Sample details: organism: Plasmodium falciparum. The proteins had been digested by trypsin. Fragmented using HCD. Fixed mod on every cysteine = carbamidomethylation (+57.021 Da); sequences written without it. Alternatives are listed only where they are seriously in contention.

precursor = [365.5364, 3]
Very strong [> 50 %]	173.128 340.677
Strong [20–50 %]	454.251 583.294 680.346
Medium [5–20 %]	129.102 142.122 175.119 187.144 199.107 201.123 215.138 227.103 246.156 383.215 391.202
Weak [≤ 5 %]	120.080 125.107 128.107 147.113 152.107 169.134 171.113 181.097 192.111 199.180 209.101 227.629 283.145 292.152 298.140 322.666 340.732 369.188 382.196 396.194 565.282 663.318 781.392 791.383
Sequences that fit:
* SLLTPEAHAR (99%)
Chemical formula: C47H79N15O15; Bonds covered: 8 of 9; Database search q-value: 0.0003; Precursor neutral mass: 1093.587 Da; Residues whose order the peaks leave open: S1-L2
Fragment matches:
171.11: internal-TP-CO
173.13: a2+
175.12: y1+
181.10: internal-TP-H2O
187.14: internal-LT-CO
192.11: y3++
199.11: internal-TP
201.12: b2+
209.10: internal-AH
215.14: internal-LT
227.10: internal-PE
227.63: y4++
246.16: y2+
283.15: y5-H2O++
292.15: y5++
298.14: internal-PEA
340.68: y6++
382.20: y7-H2O++
383.22: y3+
391.20: y7++
454.25: y4+
565.28: y5-H2O+
583.29: y5+
663.32: y6-NH3+
680.35: y6+
781.39: y7+